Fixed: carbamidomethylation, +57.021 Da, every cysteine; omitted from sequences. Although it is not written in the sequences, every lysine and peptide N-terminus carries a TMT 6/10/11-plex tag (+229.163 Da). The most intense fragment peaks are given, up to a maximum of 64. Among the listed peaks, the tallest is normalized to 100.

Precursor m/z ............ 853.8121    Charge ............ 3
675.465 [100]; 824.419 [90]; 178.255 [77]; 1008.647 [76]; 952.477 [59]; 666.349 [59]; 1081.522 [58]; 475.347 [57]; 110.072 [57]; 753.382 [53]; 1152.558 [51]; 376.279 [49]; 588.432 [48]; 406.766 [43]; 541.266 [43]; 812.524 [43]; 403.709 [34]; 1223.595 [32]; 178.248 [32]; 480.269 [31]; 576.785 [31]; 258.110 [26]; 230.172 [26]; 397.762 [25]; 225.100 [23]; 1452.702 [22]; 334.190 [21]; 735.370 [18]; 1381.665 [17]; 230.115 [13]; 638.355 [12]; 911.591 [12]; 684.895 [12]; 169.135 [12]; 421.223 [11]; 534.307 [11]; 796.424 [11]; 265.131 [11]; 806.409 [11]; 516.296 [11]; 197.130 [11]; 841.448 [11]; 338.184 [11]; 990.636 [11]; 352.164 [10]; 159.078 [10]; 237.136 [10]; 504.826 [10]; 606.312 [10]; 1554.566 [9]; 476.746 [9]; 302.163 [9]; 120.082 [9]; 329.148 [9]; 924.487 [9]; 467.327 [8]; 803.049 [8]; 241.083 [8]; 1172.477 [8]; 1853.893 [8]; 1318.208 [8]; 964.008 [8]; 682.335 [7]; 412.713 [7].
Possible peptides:
#1 SYWSAQEAATGAVPVHSLVK, 0.99
Modifications: only the fixed ones | Chemical formula: C111[13C]8H185N27[15N]2O33 | Explained intensity: 76% | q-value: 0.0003 | From protein: Rhodanese domain protein (Dhaf_1508, B8FP35) | Protein positions: 312-331 | Protein's organism: Desulfitobacterium hafniense | Observed mass: 2558.414 Da | Order not fixed by the main ion series: S1-Y2, T10-G11
Peaks accounted for: y4 = 675.465; b5 = 824.419; y7 = 1008.647; b6 = 952.477; b3 = 666.349; b7 = 1081.522; y2 = 475.347; H immonium = 110.072; b4 = 753.382; b8 = 1152.558; y1 = 376.279; y3 = 588.432; y5 2+ = 406.766; y5 = 812.524; b9 = 1223.595; b2 = 480.269; internal QE = 258.110; cleaved tag = 230.172; y5-H2O 2+ = 397.762; internal HS = 225.100; b12 = 1452.702; internal PVH = 334.190; b4-H2O = 735.370; b11 = 1381.665; internal ATG = 230.115; a3 = 638.355; y6 = 911.591; internal VP-CO = 169.135; internal PVHS = 421.223; internal PVHSL = 534.307; a5 = 796.424; b5-H2O = 806.409; internal VP = 197.130; internal HSL = 338.184; y7-H2O = 990.636; internal SA = 159.078; internal VH = 237.136; y7 2+ = 504.826; internal AQE = 329.148; a6 = 924.487

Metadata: Sample from Desulfitobacterium hafniense DCB-2. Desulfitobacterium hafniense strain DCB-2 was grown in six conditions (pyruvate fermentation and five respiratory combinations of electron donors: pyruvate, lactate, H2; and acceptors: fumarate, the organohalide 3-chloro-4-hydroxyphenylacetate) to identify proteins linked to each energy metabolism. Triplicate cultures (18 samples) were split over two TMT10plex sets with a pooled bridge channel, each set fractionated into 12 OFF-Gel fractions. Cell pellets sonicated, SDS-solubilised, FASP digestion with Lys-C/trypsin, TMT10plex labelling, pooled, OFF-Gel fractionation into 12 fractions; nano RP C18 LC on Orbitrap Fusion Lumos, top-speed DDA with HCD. Experimental condition: strain: DCB-2; material: cells; extract: OFF-Gel peptide fraction; fraction: 09. Digested with trypsin. Fragmentation by HCD; spectra measured on Orbitrap Fusion Lumos.